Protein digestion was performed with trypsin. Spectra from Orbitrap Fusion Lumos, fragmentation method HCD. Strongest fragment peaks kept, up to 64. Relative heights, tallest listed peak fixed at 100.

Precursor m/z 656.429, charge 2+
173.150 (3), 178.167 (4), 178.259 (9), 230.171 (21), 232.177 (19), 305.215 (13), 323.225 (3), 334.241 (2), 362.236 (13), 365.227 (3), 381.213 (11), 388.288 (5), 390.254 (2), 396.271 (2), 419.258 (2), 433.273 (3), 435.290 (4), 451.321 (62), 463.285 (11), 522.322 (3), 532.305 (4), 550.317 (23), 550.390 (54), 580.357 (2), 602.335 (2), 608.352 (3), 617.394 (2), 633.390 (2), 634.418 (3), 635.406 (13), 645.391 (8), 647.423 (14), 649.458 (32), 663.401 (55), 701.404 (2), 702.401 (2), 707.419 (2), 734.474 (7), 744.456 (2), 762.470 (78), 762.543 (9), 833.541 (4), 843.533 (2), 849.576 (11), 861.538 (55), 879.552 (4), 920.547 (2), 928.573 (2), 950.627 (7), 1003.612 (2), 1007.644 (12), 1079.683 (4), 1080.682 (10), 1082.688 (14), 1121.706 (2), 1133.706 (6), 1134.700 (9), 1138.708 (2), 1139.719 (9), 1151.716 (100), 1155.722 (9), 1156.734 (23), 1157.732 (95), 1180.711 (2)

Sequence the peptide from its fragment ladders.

With m/z 656.429 and charge 2+, the precursor has a neutral mass of 1310.843 Da.

From the C-terminus, the y series, with water plus one proton (19.018) as its origin:
y1 451.321: +432.303 = K(+304.21)
y2 550.390: +99.069 = V
y3 649.458: +99.068 = V
y4 762.543: +113.085 = L/I
y5 849.576: +87.033 = S
y6 950.627: +101.051 = T
From: last y ion; to: whole peptide (MH+); difference: 361.22 = G with the terminal +304.21

Stepping through the b ions from the N-terminus, beginning from a proton (1.007):
b1 362.236: +361.229 = G with the terminal +304.21
b2 463.285: +101.049 = T
b3 550.317: +87.032 = S
b4 663.401: +113.084 = L/I
b5 762.470: +99.069 = V
b6 861.538: +99.068 = V
Gap from the last b ion to MH+ - H2O: 432.30 = K(+304.21)

Match = [TMTpro]-GTSLVVK[TMTpro], mass (calc.) = 1310.842 Da. Telling L from I takes more than these masses.

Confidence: firm, 99%
Explained peaks: 762.470 b5 | 451.321 y1 | 861.538 b6 | 663.401 b4 | 550.390 y2 | 649.458 y3 | 550.317 b3 | 647.423 precursor-H2O++ | 635.406 a4 | 362.236 b1 | 305.215 tag ion | 463.285 b2 | 849.576 y5 | 762.543 y4 | 645.391 b4-H2O | 734.474 a5 | 950.627 y6 | 833.541 a6 | 532.305 b3-H2O | 435.290 a2 | 522.322 a3 | 744.456 b5-H2O | 334.241 a1 | 843.533 b6-H2O